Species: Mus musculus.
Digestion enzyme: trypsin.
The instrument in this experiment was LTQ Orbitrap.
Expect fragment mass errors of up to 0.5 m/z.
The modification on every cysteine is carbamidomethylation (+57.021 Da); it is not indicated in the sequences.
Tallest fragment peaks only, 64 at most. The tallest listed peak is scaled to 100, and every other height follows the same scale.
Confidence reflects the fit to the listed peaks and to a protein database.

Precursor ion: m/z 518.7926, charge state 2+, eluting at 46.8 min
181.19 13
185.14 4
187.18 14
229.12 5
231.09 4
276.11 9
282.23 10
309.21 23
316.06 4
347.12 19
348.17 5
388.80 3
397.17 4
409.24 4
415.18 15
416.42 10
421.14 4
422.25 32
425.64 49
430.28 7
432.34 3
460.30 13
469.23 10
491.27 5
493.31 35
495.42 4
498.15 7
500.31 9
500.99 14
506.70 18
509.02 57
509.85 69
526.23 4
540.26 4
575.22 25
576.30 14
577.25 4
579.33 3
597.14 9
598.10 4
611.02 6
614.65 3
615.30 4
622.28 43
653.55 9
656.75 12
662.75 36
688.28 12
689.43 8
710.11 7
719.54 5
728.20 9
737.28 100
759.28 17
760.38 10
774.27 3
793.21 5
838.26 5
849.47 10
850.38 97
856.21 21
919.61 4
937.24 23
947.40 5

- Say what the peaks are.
  181.19 y1, 309.21 y2, 422.25 y3, 493.31 y4, 622.28 y5, 737.28 y6, 850.38 y7, 425.64 y7^2+, 937.24 y8, 469.23 y8^2+, 187.18 b2, 415.18 b4, 615.30 b6, 728.20 b7, 856.21 b8, 282.23 b3-H2O, 397.17 b4-H2O, 526.23 b5-H2O, 597.14 b6-H2O, 838.26 b8-H2O, 509.85 prec-H2O^2+, 598.10 b6-H2O M+1

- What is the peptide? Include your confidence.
  #1 VSLDEALQR[+6.0201] | firm

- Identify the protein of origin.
  Plectin (Plec, Q9QXS1), residues 4550 to 4558.